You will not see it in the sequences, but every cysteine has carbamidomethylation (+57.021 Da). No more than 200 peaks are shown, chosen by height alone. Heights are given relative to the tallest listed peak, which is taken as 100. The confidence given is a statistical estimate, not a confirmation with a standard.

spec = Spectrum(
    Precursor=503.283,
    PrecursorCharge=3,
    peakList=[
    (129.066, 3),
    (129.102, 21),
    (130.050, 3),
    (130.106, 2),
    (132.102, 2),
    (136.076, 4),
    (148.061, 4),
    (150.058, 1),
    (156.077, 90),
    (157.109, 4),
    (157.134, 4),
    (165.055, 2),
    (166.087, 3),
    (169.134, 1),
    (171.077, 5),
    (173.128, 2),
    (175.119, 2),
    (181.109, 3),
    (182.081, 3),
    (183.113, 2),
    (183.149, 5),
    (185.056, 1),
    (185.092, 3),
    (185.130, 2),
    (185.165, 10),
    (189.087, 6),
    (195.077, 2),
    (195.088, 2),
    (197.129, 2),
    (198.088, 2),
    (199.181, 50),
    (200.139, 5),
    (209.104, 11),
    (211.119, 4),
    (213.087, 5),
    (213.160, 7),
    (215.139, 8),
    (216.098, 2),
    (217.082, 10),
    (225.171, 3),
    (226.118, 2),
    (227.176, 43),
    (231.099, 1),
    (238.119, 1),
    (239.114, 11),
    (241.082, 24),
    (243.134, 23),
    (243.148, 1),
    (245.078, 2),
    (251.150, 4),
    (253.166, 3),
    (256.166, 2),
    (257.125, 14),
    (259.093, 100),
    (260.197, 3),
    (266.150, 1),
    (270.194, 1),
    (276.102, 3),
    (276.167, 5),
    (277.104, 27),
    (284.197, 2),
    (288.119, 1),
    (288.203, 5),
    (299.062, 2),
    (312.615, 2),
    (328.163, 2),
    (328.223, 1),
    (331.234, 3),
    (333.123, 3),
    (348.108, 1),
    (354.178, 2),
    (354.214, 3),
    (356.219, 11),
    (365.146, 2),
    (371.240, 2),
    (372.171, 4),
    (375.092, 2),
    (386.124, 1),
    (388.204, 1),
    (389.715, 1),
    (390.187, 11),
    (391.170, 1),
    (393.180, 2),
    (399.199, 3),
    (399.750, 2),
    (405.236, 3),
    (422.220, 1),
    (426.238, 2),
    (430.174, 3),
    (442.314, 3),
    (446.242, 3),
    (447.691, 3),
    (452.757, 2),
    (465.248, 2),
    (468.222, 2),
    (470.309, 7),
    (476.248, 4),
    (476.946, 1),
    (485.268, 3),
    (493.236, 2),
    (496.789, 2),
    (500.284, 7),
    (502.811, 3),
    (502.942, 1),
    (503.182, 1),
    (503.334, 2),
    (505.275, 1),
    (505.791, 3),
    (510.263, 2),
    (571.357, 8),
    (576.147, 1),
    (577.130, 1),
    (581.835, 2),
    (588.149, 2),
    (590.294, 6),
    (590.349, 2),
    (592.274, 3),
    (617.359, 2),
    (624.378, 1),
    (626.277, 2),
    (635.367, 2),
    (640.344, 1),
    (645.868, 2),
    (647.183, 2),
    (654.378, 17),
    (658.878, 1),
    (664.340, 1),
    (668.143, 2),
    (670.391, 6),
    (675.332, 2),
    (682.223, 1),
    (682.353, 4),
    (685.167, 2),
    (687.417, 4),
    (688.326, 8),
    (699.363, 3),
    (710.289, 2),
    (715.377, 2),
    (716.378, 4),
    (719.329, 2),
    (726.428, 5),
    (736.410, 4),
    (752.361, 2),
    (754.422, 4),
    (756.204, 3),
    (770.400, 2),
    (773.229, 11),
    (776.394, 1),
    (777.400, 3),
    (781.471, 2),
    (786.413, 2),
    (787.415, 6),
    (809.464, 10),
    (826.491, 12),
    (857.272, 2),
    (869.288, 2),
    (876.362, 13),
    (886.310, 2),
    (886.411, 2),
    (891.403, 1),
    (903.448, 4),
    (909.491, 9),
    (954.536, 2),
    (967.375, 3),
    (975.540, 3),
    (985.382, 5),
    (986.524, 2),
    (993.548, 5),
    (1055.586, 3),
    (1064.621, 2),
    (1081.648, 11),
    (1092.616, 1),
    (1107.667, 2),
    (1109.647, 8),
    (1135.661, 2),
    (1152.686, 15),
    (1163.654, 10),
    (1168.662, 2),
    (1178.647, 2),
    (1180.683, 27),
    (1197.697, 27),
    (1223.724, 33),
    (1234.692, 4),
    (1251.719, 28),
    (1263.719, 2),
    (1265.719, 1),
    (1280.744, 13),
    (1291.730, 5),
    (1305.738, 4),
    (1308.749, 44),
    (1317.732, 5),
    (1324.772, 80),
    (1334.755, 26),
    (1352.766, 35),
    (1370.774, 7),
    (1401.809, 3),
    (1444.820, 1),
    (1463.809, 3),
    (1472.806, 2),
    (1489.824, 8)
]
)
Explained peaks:
- 156.08: y1 +H
- 257.13: y2 +T
- 129.07: y2^2
- 328.16: y3 +A
- 399.20: y4 +A
- 682.35: y7 +PSV
- 909.49: y9 +AR
- 270.19: b2 +RL
- 371.24: b3 +T
- 470.31: b4 +V
- 670.39: b6 +EA
- 826.49: b7 +R
- 505.79: b9^2 +PS
- 1109.65: b10 +V
- 1180.68: b11 +A
- 1251.72: b12 +A
- 1352.77: b13 +T
- 239.11: y2-18
- 664.34: y7-18
- 446.24: y9-18^2
- 253.17: b2-17
- 354.21: b3-17
- 809.46: b7-17
- 405.24: b7-17^2
- 993.55: b9-17
- 496.79: b9-18^2
- 1092.62: b10-17
- 1163.65: b11-17
- 581.84: b11-18^2
- 1234.69: b12-17
- 617.36: b12-18^2
- 1334.76: b13-18
- 442.31: a4
- 1081.65: a10
- 1152.69: a11
- 1223.72: a12
- 1324.77: a13
- 754.42: precursor^2
- 426.24: PSVAA internal
Hits: {"RLTVEARPSVAATH": 0.99}
Modifications: none; Calculated mass: 1506.8267 Da; Cleavages seen: 11 of 13; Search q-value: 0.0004; Observed mass: 1506.827 Da; Specificity: one end was not made by the enzyme; Stretches of unproven order: R1-L2, P8-S9

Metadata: Source species: Caenorhabditis elegans. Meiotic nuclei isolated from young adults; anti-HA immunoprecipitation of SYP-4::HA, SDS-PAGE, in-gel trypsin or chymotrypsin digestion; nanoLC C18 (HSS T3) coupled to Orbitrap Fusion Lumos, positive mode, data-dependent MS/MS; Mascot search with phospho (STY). The sample: strain: syp-4::ha(ie29); gfp::cosa-1(meIs8); genotype: HA-tagged SYP-4, GFP-tagged COSA-1; material: meiotic nuclei from germline; time: young adult (48 hours after L1); medium: peptone-enriched nematode growth medium with E. coli OP50; treatment: bait: anti-HA antibody (SYP-4::HA); extract: anti-HA immunoprecipitation, in-gel digestion. Enzyme: chymotrypsin.